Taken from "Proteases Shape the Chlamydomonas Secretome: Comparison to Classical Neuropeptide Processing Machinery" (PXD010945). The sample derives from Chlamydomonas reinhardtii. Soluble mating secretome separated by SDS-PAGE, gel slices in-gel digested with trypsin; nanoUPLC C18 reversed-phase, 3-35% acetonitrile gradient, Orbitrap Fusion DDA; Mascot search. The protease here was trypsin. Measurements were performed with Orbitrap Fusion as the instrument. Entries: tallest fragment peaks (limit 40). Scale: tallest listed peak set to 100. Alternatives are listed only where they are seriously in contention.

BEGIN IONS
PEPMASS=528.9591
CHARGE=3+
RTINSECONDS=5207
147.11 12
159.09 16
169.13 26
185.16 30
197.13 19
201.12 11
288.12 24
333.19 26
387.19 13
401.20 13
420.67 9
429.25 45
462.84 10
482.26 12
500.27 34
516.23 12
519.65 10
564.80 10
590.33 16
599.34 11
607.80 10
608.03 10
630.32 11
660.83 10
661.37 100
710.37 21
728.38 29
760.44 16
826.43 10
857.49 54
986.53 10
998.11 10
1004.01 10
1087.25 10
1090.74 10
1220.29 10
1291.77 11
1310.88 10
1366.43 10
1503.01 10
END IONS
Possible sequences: {"VLTGEVEPVAGTVWK": 0.99}
Modifications: none
Elemental formula: C73H117N17O22
Monoisotopic mass: 1583.8559 Da
Precursor mass error: -0.3 ppm
Backbone bonds with an ion: 8 of 14
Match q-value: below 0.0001
From protein: Elongation factor 3 (CHLRE_04g222700v5, A8ISZ1)
Protein positions: 734-748
Protein's organism: Chlamydomonas reinhardtii
What each peak is: y1 +K (147.11), y2 +W (333.19), y5 +GTV (590.33), y6 +A (661.37), y7 +V (760.44), y8 +P (857.49), y8 2+ (429.25), y9 +E (986.53), b5 (500.27), b6 +V (599.34), b7 +E (728.38), b5-H2O (482.26), b7-H2O (710.37), a2 (185.16), internal PV-CO (169.13), internal PV (197.13), internal TV (201.12), internal TGE (288.12), internal TGEV (387.19), internal LTGE (401.20), Imm-W (159.09)